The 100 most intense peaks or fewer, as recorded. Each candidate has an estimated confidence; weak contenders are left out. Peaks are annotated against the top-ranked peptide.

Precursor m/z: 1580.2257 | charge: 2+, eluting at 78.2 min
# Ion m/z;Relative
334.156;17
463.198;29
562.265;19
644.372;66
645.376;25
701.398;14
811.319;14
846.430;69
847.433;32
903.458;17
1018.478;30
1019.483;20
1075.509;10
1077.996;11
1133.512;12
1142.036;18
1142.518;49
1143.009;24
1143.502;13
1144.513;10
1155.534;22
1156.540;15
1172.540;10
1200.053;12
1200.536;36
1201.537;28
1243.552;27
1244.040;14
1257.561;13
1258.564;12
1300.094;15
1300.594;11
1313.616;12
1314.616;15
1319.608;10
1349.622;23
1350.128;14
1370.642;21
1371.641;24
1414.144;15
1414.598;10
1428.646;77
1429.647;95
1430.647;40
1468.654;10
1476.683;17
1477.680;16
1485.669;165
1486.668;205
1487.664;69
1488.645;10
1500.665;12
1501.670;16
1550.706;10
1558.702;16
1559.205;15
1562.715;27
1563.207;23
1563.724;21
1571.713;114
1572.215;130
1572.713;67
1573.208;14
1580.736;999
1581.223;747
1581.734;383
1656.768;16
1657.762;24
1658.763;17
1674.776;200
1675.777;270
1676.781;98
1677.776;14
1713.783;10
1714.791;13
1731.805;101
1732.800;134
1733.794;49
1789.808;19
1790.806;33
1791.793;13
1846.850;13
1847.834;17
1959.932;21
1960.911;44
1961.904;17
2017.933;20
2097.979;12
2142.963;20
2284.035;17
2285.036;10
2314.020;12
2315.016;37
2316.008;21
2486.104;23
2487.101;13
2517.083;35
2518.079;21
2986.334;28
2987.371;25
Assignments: 644.372 = y5, 846.430 = y7 +SD, 1018.478 = y9 +GD, 1155.534 = y10 +H, 1476.683 = y13 +GTY, 1674.776 = y15 +PT, 1789.808 = y16 +D, 1959.932 = y18 +GI, 1142.036 = y20++ +EH[Carbamidomethyl], 334.156 = b2 +FW, 463.198 = b3 +E, 562.265 = b4 +V, 1200.536 = b9, 1257.561 = b10 +G, 1370.642 = b11 +I, 1485.669 = b12 +D, 2314.020 = b20, 1656.768 = y15-H2O, 1657.762 = y15-NH3, 1133.512 = y20-NH3++, 1172.540 = a9, 1571.713 = precursor-NH3++, 645.376 = y5 iso1, 847.433 = y7 iso1, 1019.483 = y9 iso1, 1156.540 = y10 iso1, 1201.537 = b9 iso1, 1258.564 = b10 iso1, 1371.641 = b11 iso1, 1477.680 = y13 iso1, 1486.668 = b12 iso1, 1487.664 = b12 iso2, 1572.215 = precursor-NH3++ iso1, 1572.713 = precursor-NH3++ iso2, 1573.208 = precursor-NH3++ iso3, 1658.763 = y15-NH3 iso1, 1675.777 = y15 iso1, 1676.781 = y15 iso2, 1677.776 = y15 iso3, 1790.806 = y16 iso1
Proposed peptides:
1. FWEVISDEH[Carbamidomethyl]GIDPTGTYHGDSDLQLDR (confidence 0.50)
2. FWEVISDE[Carbamidomethyl]HGIDPTGTYHGDSDLQLDR (confidence 0.25)

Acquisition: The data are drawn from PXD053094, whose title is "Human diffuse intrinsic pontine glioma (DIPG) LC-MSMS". organism=Homo sapiens. Sample details: material: anti-Flag immunoprecipitate from whole-cell lysate; extract: Flag affinity pull-down, SDS-PAGE gel bands. The proteins had been digested by trypsin. Which instrument and fragmentation? Q Exactive HF and HCD.